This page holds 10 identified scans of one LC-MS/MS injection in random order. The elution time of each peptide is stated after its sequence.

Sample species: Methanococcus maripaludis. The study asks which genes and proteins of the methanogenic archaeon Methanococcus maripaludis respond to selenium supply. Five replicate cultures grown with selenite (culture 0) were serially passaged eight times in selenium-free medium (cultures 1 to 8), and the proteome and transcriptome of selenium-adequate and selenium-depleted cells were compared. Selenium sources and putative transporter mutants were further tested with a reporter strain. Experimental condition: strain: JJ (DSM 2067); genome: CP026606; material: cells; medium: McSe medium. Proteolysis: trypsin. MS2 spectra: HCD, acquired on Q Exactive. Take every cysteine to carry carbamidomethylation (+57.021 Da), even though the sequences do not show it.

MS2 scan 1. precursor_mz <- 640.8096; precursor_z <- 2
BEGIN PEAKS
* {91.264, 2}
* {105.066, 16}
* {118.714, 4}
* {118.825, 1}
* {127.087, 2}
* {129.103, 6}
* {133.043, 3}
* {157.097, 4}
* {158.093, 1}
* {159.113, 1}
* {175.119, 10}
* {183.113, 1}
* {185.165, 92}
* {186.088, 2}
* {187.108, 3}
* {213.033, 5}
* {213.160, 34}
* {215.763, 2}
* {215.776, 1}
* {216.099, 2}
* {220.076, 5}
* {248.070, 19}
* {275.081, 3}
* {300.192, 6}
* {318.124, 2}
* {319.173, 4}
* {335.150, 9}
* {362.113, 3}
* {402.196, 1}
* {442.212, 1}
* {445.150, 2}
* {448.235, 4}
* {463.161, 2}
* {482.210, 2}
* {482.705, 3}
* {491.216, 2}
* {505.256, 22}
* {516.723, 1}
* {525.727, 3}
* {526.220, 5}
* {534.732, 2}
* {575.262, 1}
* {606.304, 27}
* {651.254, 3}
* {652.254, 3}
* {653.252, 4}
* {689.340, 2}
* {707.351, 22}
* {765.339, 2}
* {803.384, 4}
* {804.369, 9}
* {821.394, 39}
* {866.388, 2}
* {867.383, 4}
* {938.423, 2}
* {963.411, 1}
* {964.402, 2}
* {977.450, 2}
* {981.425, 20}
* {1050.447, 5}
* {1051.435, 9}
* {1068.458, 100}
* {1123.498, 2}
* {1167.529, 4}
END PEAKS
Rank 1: LVSCNTTGLCR
Probability: 0.99
Lower-ranked matches: none in contention
Ions assigned:
y1 175.119
y2 335.150
y3 448.235
y4 505.256
y5 606.304
y6 707.351
y7 821.394
y8 981.425
y8(2+) 491.216
y9 1068.458
y9(2+) 534.732
y10 1167.529
b2 213.160
b3 300.192
y1-17 158.093
y2-17 318.124
y6-18 689.340
y7-18 803.384
y7-17 804.369
y7-18(2+) 402.196
y8-18 963.411
y8-17 964.402
y8-18(2+) 482.210
y8-17(2+) 482.705
y9-18 1050.447
y9-17 1051.435
y9-18(2+) 525.727
y9-17(2+) 526.220
y10-18(2+) 575.262
b4-18 442.212
a2 185.165
internal-VS-28 159.113
internal-VS 187.108
internal-NT 216.099
internal-SC-28 220.076
internal-SC 248.070
internal-CN 275.081
internal-SCN 362.113
internal-SCNT 463.161
immonium C(cam) 133.043
Eluted at 34.3 min

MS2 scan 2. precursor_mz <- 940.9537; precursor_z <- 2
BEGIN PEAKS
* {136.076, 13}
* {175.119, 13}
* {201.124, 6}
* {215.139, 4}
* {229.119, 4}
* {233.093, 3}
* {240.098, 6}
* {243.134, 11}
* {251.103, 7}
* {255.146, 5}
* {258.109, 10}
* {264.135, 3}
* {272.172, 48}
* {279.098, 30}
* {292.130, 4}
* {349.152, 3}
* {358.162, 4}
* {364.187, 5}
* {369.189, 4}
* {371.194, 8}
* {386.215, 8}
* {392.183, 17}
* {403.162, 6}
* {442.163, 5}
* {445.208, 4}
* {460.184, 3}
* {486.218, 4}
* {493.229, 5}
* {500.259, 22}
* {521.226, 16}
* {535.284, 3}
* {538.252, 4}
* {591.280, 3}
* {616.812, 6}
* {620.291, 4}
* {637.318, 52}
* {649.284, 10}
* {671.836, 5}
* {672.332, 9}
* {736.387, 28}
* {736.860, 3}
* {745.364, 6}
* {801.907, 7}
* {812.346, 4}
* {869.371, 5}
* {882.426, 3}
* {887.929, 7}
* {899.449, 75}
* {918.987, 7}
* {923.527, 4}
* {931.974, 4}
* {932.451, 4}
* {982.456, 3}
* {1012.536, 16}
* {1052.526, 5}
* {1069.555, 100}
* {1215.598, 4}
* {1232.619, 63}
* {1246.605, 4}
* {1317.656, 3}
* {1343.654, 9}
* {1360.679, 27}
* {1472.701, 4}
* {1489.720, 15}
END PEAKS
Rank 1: YDIEQYGIYVHNNPR
Probability: 0.99
Lower-ranked matches: none in contention
Ions assigned:
y1 175.119
y2 272.172
y3 386.215
y4 500.259
y5 637.318
y6 736.387
y7 899.449
y8 1012.536
y9 1069.555
y9(2+) 535.284
y10 1232.619
y10(2+) 616.812
y11 1360.679
y12 1489.720
y12(2+) 745.364
y13(2+) 801.907
b2 279.098
b3 392.183
b4 521.226
b5 649.284
b6 812.346
b7 869.371
b8 982.456
y2-17 255.146
y3-17 369.189
y5-17 620.291
y7-17 882.426
y9-17 1052.526
y10-17 1215.598
y11-17 1343.654
y11-17(2+) 672.332
y12-17 1472.701
a2 251.103
a3 364.187
a4 493.229
internal-DI-28 201.124
internal-IE-28 215.139
internal-DI 229.119
internal-EQ-18 240.098
internal-IE 243.134
internal-EQ 258.109
internal-QY-28 264.135
internal-QY 292.130
internal-QYG 349.152
internal-DIE 358.162
internal-IEQ 371.194
internal-DIEQ 486.218
immonium Y 136.076
Eluted at 62.8 min

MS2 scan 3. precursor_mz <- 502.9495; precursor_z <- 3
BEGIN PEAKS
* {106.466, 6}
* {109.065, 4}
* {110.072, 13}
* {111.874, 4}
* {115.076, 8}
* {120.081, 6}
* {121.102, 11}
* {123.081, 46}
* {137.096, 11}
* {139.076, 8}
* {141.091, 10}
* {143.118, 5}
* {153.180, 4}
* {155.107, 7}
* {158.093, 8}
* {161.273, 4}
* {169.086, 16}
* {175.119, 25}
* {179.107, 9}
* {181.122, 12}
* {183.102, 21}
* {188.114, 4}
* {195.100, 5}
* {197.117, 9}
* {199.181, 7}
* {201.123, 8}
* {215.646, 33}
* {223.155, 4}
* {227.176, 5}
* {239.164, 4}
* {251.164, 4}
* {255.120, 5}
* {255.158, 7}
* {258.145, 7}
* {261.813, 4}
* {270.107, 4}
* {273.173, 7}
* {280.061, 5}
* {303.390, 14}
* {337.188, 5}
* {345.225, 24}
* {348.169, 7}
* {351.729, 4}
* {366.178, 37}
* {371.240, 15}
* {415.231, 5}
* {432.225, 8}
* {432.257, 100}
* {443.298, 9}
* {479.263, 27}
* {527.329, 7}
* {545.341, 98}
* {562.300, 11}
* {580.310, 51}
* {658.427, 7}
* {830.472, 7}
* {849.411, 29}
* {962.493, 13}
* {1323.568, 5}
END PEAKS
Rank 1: DIHLTPDGILSGLR
Probability: 0.99
Lower-ranked matches: none in contention
Ions assigned:
y1 175.119
y3 345.225
y4 432.257
y5 545.341
y5(2+) 273.173
y6 658.427
y8 830.472
b3 366.178
b4 479.263
b5 580.310
b8 849.411
b9 962.493
y1-17 158.093
y4-17 415.231
y5-18 527.329
b3-18 348.169
b5-18 562.300
a2 201.123
internal-IL-28 199.181
internal-IL 227.176
internal-LSG 258.145
internal-PDG 270.107
immonium H 110.072
Eluted at 85.3 min

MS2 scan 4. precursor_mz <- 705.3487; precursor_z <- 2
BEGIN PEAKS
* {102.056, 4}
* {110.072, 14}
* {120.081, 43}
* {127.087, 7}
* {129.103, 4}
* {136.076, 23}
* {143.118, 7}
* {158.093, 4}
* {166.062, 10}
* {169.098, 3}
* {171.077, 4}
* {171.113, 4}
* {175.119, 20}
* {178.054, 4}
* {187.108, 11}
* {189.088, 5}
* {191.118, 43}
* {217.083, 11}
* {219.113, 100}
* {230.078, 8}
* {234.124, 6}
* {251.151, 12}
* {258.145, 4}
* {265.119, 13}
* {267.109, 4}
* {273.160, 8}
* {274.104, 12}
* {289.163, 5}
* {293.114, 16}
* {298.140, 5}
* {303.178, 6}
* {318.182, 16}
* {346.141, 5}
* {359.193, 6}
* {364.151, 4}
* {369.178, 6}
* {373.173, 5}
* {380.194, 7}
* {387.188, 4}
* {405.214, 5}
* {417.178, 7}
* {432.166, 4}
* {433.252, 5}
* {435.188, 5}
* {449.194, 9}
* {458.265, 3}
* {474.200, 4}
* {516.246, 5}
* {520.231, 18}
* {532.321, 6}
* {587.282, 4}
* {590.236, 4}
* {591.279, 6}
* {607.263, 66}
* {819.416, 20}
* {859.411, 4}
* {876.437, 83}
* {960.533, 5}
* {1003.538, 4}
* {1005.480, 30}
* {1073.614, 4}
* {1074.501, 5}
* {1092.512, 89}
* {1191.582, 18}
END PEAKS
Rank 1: FAVSEGIVSACNR
Probability: 0.99
Lower-ranked matches: none in contention
Ions assigned:
y1 175.119
y2 289.163
y3 449.194
y4 520.231
y5 607.263
y7 819.416
y8 876.437
y9 1005.480
y10 1092.512
y11 1191.582
b2 219.113
b3 318.182
b4 405.214
b6 591.279
y1-17 158.093
y3-17 432.166
y5-17 590.236
y8-17 859.411
y10-18 1074.501
b5-18 516.246
a2 191.118
internal-AV-28 143.118
internal-VS-18 169.098
internal-AV 171.113
internal-VS 187.108
internal-SE-28 189.088
internal-SE 217.083
internal-AVS 258.145
internal-SEG 274.104
internal-VSEG 373.173
internal-AVSE 387.188
immonium E 102.056
immonium F 120.081
Eluted at 55.7 min

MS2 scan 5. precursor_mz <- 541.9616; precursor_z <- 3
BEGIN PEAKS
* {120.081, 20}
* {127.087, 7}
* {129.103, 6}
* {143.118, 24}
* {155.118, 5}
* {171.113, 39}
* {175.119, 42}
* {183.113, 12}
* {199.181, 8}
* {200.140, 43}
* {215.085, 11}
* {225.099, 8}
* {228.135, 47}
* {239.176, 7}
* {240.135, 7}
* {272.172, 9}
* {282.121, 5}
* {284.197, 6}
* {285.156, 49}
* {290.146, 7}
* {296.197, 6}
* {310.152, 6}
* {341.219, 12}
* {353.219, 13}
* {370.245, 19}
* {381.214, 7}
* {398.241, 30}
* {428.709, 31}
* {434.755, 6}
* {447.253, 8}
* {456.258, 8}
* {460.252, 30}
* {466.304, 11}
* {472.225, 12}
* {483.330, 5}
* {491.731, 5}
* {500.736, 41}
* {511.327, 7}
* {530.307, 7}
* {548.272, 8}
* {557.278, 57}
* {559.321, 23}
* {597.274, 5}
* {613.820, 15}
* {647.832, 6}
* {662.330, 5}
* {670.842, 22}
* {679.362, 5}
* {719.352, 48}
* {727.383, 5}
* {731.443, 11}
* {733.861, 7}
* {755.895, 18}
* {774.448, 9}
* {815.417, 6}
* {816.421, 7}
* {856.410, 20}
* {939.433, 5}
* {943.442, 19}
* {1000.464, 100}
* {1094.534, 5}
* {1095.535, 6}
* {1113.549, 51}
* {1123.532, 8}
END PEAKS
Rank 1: IGLNIIGSHCVGIDR
Probability: 0.99
Lower-ranked matches: none in contention
Ions assigned:
y1 175.119
y2 290.146
y4 460.252
y5 559.321
y6 719.352
y7 856.410
y7(2+) 428.709
y8 943.442
y8(2+) 472.225
y9 1000.464
y9(2+) 500.736
y10 1113.549
y10(2+) 557.278
y11(2+) 613.820
y12(2+) 670.842
y13(2+) 727.383
y14(2+) 755.895
b2 171.113
b3 284.197
b4 398.241
b5 511.327
y9-18(2+) 491.731
y10-18 1095.535
y10-18(2+) 548.272
y12-17(2+) 662.330
b4-17 381.214
a2 143.118
a4 370.245
a5 483.330
internal-LN-28 200.140
internal-SH 225.099
internal-LN 228.135
internal-GSH 282.121
internal-GLN 285.156
internal-LNI 341.219
Eluted at 69.2 min

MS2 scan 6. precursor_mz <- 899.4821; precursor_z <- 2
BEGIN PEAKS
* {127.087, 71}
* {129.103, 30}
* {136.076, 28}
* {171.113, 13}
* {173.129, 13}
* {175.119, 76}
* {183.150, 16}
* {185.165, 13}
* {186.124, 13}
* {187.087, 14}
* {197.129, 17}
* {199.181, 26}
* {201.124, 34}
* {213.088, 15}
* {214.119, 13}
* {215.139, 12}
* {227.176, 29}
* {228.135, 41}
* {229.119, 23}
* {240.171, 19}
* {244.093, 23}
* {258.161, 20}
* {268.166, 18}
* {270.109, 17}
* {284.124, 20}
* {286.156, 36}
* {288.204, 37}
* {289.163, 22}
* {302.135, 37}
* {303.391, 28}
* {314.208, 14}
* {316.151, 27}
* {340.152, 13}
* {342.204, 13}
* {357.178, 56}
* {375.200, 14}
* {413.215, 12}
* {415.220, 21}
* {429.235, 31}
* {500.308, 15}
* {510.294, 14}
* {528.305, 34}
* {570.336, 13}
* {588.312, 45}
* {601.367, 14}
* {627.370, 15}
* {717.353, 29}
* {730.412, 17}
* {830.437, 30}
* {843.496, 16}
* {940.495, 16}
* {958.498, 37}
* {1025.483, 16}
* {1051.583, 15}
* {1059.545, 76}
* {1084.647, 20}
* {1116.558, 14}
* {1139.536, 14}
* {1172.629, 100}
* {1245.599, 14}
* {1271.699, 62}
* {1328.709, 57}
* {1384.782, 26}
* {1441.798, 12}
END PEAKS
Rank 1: INEIDEQLIELIAER
Probability: 0.99
Lower-ranked matches: none in contention
Ions assigned:
y1 175.119
y3 375.200
y5 601.367
y6 730.412
y7 843.496
y9 1084.647
y11 1328.709
y12 1441.798
b2 228.135
b3 357.178
b3-17 340.152
Eluted at 101.2 min

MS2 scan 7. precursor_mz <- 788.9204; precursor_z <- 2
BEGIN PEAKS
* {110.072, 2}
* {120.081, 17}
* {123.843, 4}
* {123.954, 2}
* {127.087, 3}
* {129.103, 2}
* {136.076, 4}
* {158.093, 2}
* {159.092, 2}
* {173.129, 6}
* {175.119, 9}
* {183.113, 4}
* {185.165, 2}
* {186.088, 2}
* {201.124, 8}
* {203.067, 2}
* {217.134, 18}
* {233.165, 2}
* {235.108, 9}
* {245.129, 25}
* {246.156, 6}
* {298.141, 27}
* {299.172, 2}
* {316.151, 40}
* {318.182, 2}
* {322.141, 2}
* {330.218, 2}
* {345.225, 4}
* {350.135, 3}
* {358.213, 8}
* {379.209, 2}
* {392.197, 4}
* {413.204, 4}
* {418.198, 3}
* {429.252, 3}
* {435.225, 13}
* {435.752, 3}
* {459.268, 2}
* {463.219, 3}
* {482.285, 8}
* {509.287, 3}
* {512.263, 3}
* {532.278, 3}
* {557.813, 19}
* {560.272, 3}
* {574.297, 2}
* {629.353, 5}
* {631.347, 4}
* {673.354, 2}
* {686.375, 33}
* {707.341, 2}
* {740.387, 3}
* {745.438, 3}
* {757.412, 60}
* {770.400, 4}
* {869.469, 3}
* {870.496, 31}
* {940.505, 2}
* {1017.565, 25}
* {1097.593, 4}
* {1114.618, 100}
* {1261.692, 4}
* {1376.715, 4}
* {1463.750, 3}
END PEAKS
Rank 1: LSDFPFIAGFHVAR
Probability: 0.99
Lower-ranked matches: none in contention
Ions assigned:
y1 175.119
y2 246.156
y3 345.225
y4 482.285
y5 629.353
y6 686.375
y7 757.412
y7(2+) 379.209
y8 870.496
y8(2+) 435.752
y9 1017.565
y9(2+) 509.287
y10 1114.618
y10(2+) 557.813
y11 1261.692
y11(2+) 631.347
y12 1376.715
y13 1463.750
b2 201.124
b3 316.151
b4 463.219
b5 560.272
b6 707.341
y1-17 158.093
y7-17 740.387
y10-17 1097.593
b2-18 183.113
b3-18 298.141
a2 173.129
a4 435.225
a5 532.278
internal-SD 203.067
internal-FP-28 217.134
internal-FP 245.129
internal-SDF 350.135
internal-PFI 358.213
internal-FPF 392.197
internal-PFIA 429.252
immonium H 110.072
immonium F 120.081
Eluted at 90.6 min

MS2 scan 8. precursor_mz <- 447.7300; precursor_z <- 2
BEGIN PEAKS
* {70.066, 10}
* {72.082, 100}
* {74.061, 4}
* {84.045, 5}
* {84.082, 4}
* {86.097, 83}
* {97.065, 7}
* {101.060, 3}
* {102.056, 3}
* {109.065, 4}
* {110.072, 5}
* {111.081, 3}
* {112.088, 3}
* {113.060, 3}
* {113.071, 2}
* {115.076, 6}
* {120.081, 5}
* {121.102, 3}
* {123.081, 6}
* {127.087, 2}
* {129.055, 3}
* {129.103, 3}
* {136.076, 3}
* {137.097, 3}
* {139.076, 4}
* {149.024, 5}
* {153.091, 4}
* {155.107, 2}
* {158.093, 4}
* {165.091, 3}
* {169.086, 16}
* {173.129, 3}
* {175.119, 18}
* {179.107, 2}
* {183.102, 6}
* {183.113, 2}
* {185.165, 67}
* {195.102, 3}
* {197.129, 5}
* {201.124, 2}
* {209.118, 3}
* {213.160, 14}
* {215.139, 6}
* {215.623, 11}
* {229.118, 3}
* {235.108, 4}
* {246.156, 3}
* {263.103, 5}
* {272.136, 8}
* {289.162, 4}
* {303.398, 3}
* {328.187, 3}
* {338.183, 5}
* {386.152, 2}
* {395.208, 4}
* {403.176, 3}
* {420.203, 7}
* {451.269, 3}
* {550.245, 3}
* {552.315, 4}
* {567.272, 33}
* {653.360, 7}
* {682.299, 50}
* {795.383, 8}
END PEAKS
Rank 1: VLDFMNR
Probability: 0.99
Lower-ranked matches: none in contention
Ions assigned:
y1 175.119
y2 289.162
y3 420.203
y4 567.272
y5 682.299
y6 795.383
b2 213.160
b3 328.187
y1-17 158.093
y2-17 272.136
y3-17 403.176
y4-17 550.245
a2 185.165
internal-LD-28 201.124
internal-LD 229.118
internal-DF-28 235.108
internal-DF 263.103
immonium V 72.082
immonium L/I 86.097
immonium R-17 112.088
immonium F 120.081
Eluted at 55.2 min

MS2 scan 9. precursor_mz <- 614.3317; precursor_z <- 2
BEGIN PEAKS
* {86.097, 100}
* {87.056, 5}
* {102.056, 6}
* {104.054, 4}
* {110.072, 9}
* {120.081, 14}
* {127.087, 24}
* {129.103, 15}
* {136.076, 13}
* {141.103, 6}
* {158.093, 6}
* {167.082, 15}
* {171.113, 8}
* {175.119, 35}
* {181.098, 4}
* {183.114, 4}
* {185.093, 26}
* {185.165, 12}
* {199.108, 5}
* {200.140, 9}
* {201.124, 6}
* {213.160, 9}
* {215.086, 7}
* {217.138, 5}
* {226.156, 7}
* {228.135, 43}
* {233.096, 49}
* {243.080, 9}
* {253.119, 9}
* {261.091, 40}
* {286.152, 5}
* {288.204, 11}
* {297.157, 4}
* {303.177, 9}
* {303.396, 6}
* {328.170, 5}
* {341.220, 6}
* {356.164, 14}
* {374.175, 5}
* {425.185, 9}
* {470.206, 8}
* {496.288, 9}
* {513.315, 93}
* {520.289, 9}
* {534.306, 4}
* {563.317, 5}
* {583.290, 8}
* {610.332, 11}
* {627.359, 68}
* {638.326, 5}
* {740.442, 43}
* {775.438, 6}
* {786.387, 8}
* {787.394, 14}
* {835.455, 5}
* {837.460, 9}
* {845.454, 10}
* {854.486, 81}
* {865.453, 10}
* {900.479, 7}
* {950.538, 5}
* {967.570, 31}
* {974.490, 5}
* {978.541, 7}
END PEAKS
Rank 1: EMINLNPIQR
Probability: 0.99
Lower-ranked matches: none in contention
Ions assigned:
y1 175.119
y2 303.177
y4 513.315
y5 627.359
y6 740.442
y7 854.486
y8 967.570
b2 261.091
b3 374.175
y1-17 158.093
y2-17 286.152
y4-17 496.288
y5-17 610.332
y7-17 837.460
y8-17 950.538
b2-18 243.080
b3-18 356.164
b4-18 470.206
b5-18 583.290
a1 102.056
a2 233.096
internal-IN-28 200.140
internal-IN 228.135
internal-INL 341.220
immonium L/I 86.097
immonium N 87.056
immonium M 104.054
Eluted at 63.5 min

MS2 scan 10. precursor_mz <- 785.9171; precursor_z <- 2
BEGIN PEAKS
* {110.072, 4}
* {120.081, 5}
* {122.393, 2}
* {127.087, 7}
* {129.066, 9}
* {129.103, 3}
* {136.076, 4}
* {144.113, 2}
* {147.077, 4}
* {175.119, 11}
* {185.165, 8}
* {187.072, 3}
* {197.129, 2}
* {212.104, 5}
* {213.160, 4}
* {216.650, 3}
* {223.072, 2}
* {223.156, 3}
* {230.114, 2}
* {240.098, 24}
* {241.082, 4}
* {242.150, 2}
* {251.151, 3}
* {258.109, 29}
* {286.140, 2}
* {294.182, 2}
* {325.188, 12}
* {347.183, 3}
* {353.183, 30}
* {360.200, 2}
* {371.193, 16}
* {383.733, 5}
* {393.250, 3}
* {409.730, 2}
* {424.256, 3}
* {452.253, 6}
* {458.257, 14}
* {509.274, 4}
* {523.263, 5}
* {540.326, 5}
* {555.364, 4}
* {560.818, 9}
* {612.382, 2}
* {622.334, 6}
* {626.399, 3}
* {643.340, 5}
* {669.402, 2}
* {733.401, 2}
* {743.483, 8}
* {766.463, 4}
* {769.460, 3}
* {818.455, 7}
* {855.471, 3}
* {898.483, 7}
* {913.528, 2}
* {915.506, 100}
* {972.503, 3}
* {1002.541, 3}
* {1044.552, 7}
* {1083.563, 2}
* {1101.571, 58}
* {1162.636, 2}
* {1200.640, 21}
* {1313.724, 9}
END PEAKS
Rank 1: EQLVGEPPVVYANR
Probability: 0.99
Lower-ranked matches: none in contention
Ions assigned:
y1 175.119
y3 360.200
y4 523.263
y5 622.334
y7 818.455
y7(2+) 409.730
y8 915.506
y8(2+) 458.257
y9 1044.552
y10 1101.571
y11 1200.640
y12 1313.724
b2 258.109
b3 371.193
y8-17 898.483
y10-18 1083.563
b2-18 240.098
b2-17 241.082
b3-18 353.183
b4-18 452.253
b5-18 509.274
a2 230.114
internal-LV-28 185.165
internal-GE 187.072
internal-PV 197.129
internal-LV 213.160
internal-QL 242.150
internal-VGE 286.140
internal-PPV 294.182
internal-PPVV 393.250
immonium Y 136.076
Eluted at 59.4 min